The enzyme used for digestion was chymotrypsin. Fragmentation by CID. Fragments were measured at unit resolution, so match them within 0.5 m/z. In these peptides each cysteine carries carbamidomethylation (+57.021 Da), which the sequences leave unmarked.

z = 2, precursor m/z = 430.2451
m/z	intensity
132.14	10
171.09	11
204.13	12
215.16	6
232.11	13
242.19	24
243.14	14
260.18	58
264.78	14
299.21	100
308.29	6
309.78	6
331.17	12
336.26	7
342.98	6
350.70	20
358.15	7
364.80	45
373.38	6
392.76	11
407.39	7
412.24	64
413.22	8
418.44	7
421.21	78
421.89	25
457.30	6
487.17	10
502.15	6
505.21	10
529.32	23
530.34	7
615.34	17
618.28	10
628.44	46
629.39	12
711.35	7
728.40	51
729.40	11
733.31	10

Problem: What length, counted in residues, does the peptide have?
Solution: A total of 8 residues.

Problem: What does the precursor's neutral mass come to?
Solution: Taking the proton mass 1.00728 off the m/z and then multiplying by 2 gives 858.476 Da.

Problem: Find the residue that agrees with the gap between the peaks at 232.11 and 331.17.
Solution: The spacing of 99.06 matches valine (V), whose residue mass is 99.07.

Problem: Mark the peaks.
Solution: 132.14 -> y1, 373.38 -> y4, 529.32 -> y5, 628.44 -> y6, 232.11 -> b2, 331.17 -> b3, 487.17 -> b4, 615.34 -> b6, 308.29 -> b6^2, 728.40 -> b7, 364.80 -> b7^2, 711.35 -> b7-NH3, 204.13 -> a2, 421.21 -> p-H2O^2, 629.39 -> y6 M+1, 729.40 -> b7 M+1

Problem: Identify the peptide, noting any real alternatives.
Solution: CAVRAGLL
Certainty: confident, 99%
Lower-ranked matches: nothing close

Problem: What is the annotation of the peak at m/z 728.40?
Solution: The m/z 728.40 peak is b7, meaning the first 7 residues (CAVRAGL), charge 1+.